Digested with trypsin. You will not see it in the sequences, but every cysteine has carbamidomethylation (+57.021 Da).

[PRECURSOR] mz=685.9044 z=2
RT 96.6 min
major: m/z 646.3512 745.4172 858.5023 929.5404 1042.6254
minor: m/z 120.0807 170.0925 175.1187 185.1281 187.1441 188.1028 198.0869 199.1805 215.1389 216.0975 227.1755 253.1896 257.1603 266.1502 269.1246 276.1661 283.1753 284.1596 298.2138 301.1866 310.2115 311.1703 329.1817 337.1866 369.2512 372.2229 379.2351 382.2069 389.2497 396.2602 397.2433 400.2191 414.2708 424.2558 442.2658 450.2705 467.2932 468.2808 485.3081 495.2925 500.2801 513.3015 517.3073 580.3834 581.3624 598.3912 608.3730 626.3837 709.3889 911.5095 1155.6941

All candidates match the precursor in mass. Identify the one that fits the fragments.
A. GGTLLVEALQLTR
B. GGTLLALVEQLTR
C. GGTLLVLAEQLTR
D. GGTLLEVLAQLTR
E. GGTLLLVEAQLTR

The answer is B, GGTLLALVEQLTR. Matched fragment ions of the b and y series: 10 for A, 14 for B, 11 for C, 10 for D and 10 for E.

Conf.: 99%
Peaks accounted for: 175.1187 (y_1); 185.1281 (LA internal); 187.1441 (TL-CO internal); 188.1028 (a_3); 198.0869 (b_3-H2O); 199.1805 (LL-CO internal); 215.1389 (TL internal); 216.0975 (b_3); 227.1755 (LL internal); 276.1661 (y_2); 298.2138 (LLA internal); 301.1866 (a_4); 311.1703 (b_4-H2O); 329.1817 (b_4); 372.2229 (y_3-NH3); 389.2497 (y_3); 414.2708 (a_5); 424.2558 (b_5-H2O); 442.2658 (b_5); 485.3081 (a_6); 495.2925 (b_6-H2O); 500.2801 (y_4-NH3); 513.3015 (b_6); 517.3073 (y_4); 598.3912 (a_7); 608.3730 (b_7-H2O); 626.3837 (b_7); 646.3512 (y_5); 745.4172 (y_6); 858.5023 (y_7); 929.5404 (y_8); 1042.6254 (y_9)